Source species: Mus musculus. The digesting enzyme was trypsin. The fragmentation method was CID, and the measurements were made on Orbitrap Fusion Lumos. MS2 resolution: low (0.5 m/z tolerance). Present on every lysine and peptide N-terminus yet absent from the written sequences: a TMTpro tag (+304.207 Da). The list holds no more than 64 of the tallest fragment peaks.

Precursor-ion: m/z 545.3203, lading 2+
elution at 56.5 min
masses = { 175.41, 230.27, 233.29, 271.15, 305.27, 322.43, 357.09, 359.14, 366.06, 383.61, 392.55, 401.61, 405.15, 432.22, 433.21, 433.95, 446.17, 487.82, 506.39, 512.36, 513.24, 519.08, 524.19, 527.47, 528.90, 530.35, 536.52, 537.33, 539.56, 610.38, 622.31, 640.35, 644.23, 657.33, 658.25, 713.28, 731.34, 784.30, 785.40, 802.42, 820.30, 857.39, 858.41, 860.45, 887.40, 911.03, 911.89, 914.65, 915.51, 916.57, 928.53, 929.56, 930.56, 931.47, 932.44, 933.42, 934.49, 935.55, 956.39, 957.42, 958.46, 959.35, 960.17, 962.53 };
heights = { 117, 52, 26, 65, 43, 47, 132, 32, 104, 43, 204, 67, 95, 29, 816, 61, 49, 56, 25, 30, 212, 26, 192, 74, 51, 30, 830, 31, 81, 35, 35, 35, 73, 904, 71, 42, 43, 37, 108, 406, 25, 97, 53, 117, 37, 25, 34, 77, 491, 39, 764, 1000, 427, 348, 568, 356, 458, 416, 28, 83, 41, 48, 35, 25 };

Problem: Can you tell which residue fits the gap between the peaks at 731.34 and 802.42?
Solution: That is a gap of 71.08, so it matches alanine (A) (residue mass 71.04).

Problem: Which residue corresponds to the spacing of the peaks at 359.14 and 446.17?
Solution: Observed 87.03, residue mass 87.03, matched to serine (S).

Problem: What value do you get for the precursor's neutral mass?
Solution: Neutral mass = 2 × (m/z − 1.00728) = 1088.626 Da.

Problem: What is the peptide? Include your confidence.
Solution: QPNSAIR
Confidence in the match: 0.98

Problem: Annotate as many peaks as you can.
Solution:
271.15,y2-NH3
359.14,y3
405.15,a1
433.21,b1
446.17,y4
512.36,b2-H2O
513.24,b2-NH3
530.35,b2
536.52,p-H2O++
640.35,y6-NH3
657.33,y6
658.25,y6 M+1
713.28,b4-H2O
731.34,b4
785.40,b5-NH3
802.42,b5
915.51,b6
916.57,b6 M+1

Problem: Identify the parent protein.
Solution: Small ribosomal subunit protein uS12 (Rps23, P62267), residues 61 to 67.

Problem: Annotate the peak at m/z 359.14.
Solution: The peak at m/z 359.14 comes from y3, that is, the last 3 residues (AIR), charge 1+.

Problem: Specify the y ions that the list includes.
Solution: y3, y4 and y6.